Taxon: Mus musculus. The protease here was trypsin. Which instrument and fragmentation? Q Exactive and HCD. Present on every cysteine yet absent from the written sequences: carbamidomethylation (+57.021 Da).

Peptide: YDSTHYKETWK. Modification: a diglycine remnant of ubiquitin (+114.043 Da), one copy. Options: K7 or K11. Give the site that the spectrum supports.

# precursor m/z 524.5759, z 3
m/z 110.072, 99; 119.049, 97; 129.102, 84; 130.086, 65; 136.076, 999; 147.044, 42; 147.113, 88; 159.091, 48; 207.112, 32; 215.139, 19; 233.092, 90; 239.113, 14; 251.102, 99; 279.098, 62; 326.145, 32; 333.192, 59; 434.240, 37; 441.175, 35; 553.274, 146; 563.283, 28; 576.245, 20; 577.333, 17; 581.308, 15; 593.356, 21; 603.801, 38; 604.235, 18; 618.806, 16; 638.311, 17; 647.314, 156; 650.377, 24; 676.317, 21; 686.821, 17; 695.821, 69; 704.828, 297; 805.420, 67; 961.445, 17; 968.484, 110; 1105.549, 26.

The modification must be on K7, not on K11, to fit y1 at 147.113, y2 at 333.192 and y3 at 434.240. Localized to K7: YDSTHYK[+114.0429]ETWK.

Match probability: 0.99
Peak assignments: 147.113 y1, 333.192 y2, 434.240 y3, 563.283 y4, 805.420 y5, 968.484 y6, 1105.549 y7, 553.274 y7^2+, 603.801 y8^2+, 647.314 y9^2+, 704.828 y10^2+, 279.098 b2, 604.235 b5, 129.102 y1-18, 130.086 y1-17, 638.311 y9-18^2+, 695.821 y10-18^2+, 251.102 a2, 576.245 a5, 239.113 int. TH, 326.145 int. STH, 441.175 int. DSTH, 110.072 imm H, 136.076 imm Y, 159.091 imm W